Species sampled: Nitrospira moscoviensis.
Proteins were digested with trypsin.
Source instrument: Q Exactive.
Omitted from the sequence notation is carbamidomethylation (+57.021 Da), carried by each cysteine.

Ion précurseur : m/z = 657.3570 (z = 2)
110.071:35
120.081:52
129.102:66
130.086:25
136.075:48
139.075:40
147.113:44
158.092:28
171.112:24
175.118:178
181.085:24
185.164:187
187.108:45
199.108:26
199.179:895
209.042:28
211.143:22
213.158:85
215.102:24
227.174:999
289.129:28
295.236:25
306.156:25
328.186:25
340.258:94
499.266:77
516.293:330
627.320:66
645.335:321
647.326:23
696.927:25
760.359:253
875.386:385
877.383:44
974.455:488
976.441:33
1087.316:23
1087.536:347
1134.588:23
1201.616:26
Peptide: ILIVDDEPLMR [very strong]
Modified residues: none; Monoisotopic mass: 1312.7061 Da; Mass error: -5.0 ppm; Share of listed intensity explained: 89%; Backbone bonds with an ion: 8 of 10; Source protein: Sigma-54 dependent transcriptional regulator (NITMOv2_3630, A0A0K2GHD4); Residues: 6-16; Observed mass: 1312.699 Da; Residues the ladder does not order: P8-L9
What each peak is:
110.071:35 (?)
120.081:52 (?)
129.102:66 (?)
130.086:25 (?)
136.075:48 (?)
139.075:40 (?)
147.113:44 (?)
158.092:28 (y1-NH3)
171.112:24 (?)
175.118:178 (y1)
181.085:24 (?)
185.164:187 (internal IV-CO)
187.108:45 (internal VD-CO)
199.108:26 (?)
199.179:895 (a2)
209.042:28 (?)
211.143:22 (internal PL)
213.158:85 (internal IV)
215.102:24 (internal VD)
227.174:999 (b2)
289.129:28 (y2-NH3)
295.236:25 (?)
306.156:25 (y2)
328.186:25 (internal IVD)
340.258:94 (b3)
499.266:77 (y4-NH3)
516.293:330 (y4)
627.320:66 (y5-H2O)
645.335:321 (y5)
647.326:23 (?)
696.927:25 (?)
760.359:253 (y6)
875.386:385 (y7)
877.383:44 (?)
974.455:488 (y8)
976.441:33 (?)
1087.316:23 (?)
1087.536:347 (y9)
1134.588:23 (?)
1201.616:26 (?)